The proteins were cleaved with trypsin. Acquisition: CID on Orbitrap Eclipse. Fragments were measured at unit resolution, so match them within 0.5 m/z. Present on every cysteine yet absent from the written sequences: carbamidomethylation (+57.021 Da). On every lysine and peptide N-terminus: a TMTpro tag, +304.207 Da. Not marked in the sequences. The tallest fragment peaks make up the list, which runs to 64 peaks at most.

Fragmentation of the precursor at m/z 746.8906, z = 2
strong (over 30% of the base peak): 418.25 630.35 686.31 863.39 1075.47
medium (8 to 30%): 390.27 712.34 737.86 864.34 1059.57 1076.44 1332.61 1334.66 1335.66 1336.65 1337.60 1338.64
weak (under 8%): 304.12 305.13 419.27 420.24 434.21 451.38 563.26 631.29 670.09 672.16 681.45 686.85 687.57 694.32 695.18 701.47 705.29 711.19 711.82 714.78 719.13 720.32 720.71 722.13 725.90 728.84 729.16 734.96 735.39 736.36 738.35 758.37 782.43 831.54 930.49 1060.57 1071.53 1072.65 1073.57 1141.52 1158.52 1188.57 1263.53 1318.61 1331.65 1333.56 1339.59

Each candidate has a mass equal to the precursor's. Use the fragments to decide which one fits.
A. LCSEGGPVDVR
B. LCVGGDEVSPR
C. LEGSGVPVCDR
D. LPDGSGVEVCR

Candidate D: LPDGSGVEVCR. Per candidate, the matched b and y ions number 3 for A, 3 for B, 3 for C and 13 for D.

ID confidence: near certain, 99%
Fragment annotation:
a1 390.27
b1 418.25
b1 M+1 419.27
y3 434.21
y4 563.26
b3 630.35
b3 M+1 631.29
y6-H2O 701.47
p-H2O 2+ 737.86
b6 831.54
y8 863.39
y8 M+1 864.34
b7 930.49
b8 1059.57
b8 M+1 1060.57
y10 1075.47
y10 M+1 1076.44
b9 1158.52
b10 1318.61